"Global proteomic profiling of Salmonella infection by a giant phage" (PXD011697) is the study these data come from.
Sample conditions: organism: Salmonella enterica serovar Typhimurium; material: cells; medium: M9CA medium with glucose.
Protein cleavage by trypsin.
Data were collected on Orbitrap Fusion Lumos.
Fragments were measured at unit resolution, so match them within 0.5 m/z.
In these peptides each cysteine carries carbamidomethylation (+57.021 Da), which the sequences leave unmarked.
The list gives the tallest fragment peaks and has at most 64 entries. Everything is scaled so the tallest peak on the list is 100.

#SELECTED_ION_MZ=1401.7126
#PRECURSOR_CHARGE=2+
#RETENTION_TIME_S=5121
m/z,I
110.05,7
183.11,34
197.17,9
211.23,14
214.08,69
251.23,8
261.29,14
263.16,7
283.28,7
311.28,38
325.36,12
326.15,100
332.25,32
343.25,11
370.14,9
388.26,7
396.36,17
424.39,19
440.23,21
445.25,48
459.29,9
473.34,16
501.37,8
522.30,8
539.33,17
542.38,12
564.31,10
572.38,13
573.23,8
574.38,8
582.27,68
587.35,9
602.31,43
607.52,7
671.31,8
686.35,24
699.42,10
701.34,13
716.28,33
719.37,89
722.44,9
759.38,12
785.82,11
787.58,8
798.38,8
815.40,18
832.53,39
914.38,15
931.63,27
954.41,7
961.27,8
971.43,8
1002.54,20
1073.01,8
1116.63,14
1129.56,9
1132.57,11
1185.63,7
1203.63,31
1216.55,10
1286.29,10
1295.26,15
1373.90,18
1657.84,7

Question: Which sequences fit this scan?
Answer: {"VNPIDFENSEGNLGLSNAVLHHLANK": 0.99}

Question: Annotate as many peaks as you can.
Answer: imm. H at 110.05, b2-NH3 at 197.17, b2 at 214.08, y2 at 261.29, a3 at 283.28, b3 at 311.28, y3 at 332.25, a4 at 396.36, b4 at 424.39, y4 at 445.25, b5-NH3 at 522.30, b5 at 539.33, y5-H2O at 564.31, y5 at 582.27, b6 at 686.35, y6-H2O at 701.34, y6 at 719.37, a7 at 787.58, b7-NH3 at 798.38, b7 at 815.40, y7 at 832.53, y8 at 931.63, y9 at 1002.54, y10 at 1116.63, y21 2+ at 1132.57, y11 at 1203.63, y24-H2O 2+ at 1286.29, y24 2+ at 1295.26, y13 at 1373.90, y16 at 1657.84

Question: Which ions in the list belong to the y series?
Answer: y2, y3, y4, y5, y6, y7, y8, y9, y10, y11, y13, y16, y21 and y24.

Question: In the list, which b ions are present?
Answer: b2, b3, b4, b5, b6 and b7.

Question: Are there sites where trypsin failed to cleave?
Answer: Count: 0.